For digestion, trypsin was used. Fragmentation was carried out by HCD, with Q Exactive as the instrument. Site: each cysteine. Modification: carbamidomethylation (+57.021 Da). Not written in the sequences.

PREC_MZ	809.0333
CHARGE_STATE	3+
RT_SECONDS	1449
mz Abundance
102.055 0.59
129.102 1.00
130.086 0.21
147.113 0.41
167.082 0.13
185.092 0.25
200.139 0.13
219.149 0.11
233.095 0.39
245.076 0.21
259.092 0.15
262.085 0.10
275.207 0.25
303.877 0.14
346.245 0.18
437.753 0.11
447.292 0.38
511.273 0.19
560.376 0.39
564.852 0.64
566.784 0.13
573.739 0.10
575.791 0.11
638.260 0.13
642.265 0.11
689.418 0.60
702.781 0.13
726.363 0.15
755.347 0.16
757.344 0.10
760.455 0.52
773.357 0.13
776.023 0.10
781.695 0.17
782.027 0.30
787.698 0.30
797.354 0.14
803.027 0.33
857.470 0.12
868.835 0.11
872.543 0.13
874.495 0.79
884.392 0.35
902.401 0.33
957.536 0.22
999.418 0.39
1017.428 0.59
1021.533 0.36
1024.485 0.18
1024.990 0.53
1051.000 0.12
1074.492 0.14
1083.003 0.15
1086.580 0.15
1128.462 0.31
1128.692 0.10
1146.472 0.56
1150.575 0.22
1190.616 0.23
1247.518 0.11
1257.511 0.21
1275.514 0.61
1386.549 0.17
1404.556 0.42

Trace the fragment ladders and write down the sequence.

Neutral precursor mass: 2424.078 Da, from m/z 809.0333 at charge 3+.

y series from the C-terminal end, starting value H2O + H+ (19.018):
y1 147.113: +128.095 = K
y2 275.207: +128.094 = K
y3 346.245: +71.038 = A
y4 447.292: +101.047 = T
y5 560.376: +113.084 = L/I
y6 689.418: +129.042 = E
y7 760.455: +71.037 = A
y8 874.495: +114.040 = N
y9 1021.533: +147.038 = M(+15.99)
y10 1150.575: +129.042 = E
Gap between the last y ion and the whole peptide (MH+): 1274.51 = a gap (residues unknown)

The b-ion series, read from the N-terminus, with a start of 1.007 (one proton):
b? 773.357: +772.350 = a gap (residues unknown)
b? 902.401: +129.044 = E
b? 1017.428: +115.027 = D
b? 1146.472: +129.044 = E
b? 1275.514: +129.042 = E
b? 1404.556: +129.042 = E

What the steps support is [772.350]EDEEEM[Oxidation]NAELTAKK; they leave the rest open. Leu and Ile weigh the same, so both are written L.

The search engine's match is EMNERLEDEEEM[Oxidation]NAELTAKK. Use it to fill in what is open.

- EMNERL: calculated 772.354, observed 772.350
Its calculated mass is 2424.078 Da, and the precursor gives 2424.078.

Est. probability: 99%
Annotated peaks:
102.055,a1
129.102,y1-H2O
130.086,y1-NH3
147.113,y1
200.139,internal AK
233.095,a2
245.076,internal ED
259.092,internal EE
262.085,internal M[Oxidation]N
275.207,y2
346.245,y3
437.753,y8 2+
447.292,y4
511.273,y9 2+
560.376,y5
566.784,y10-H2O 2+
573.739,b9 2+
575.791,y10 2+
638.260,b10 2+
642.265,b5-H2O
689.418,y6
702.781,b11 2+
755.347,b6-H2O
760.455,y7
773.357,b6
787.698,p-CH4SO 3+
803.027,p-H2O 3+
857.470,y8-NH3
868.835,b14 2+
874.495,y8
884.392,b7-H2O
902.401,b7
957.536,y9-CH4SO
999.418,b8-H2O
1017.428,b8
1021.533,y9
1051.000,y18-CH4SO 2+
1074.492,y18-NH3 2+
1083.003,y18 2+
1086.580,y10-CH4SO
1128.462,b9-H2O
1146.472,b9
1150.575,y10
1247.518,a10
1257.511,b10-H2O
1275.514,b10
1386.549,b11-H2O
1404.556,b11